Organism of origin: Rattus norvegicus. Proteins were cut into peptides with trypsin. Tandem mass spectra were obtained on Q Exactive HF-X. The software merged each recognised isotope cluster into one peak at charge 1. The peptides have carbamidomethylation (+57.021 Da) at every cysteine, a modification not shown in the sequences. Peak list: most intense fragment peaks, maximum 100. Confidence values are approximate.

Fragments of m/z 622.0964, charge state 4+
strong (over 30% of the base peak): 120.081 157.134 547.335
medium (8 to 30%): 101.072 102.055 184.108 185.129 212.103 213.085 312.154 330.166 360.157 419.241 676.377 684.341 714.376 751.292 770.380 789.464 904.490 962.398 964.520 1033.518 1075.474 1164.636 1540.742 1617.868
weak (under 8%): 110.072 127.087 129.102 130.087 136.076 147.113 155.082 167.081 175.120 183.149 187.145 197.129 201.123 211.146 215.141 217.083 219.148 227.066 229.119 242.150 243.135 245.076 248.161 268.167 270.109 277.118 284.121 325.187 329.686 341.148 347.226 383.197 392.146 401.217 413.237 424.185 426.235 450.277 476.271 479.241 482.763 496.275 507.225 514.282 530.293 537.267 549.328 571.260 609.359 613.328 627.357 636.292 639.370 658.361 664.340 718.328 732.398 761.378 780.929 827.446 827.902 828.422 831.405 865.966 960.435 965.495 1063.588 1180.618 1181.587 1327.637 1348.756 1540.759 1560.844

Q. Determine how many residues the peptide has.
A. It contains 23 residues.

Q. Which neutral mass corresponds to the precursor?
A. Evaluating 4 × (m/z − 1.00728) gives 2484.356 Da.

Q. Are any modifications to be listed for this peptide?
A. No, there is none to report.

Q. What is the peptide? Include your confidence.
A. ALLDTLQLGPDALTVHLTHEVTK (prob. 99%)

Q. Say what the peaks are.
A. y1 147.113; y2 248.161; y3 347.226; y4 476.271; y5 613.328; y6 714.376; y8 964.520; y8^2 482.763; y9 1063.588; y10 1164.636; y11^2 639.370; y12 1348.756; y13^2 732.398; y14 1560.844; y14^2 780.929; y15 1617.868; y16^2 865.966; b2 185.129; b4 413.237; b5 514.282; y1-H2O 129.102; y1-NH3 130.087; b5-H2O 496.275; b6-H2O 609.359; a2 157.134; internal-LGP 268.167; internal-GPD 270.109; internal-PDA 284.121; internal-LDT-H2O 312.154; internal-LDT 330.166; internal-GPDA 341.148; imm. Q 101.072; imm. E 102.055; imm. H 110.072

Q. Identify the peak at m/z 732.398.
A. Identity of m/z 732.398: y13^2 - the last 13 residues (DALTVHLTHEVTK), charge 2+.

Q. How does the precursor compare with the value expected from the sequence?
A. From the calculated m/z, 622.0970, an error of -0.9 ppm follows.

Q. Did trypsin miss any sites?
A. Missed cleavages: none.

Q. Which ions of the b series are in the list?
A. b2, b4 and b5.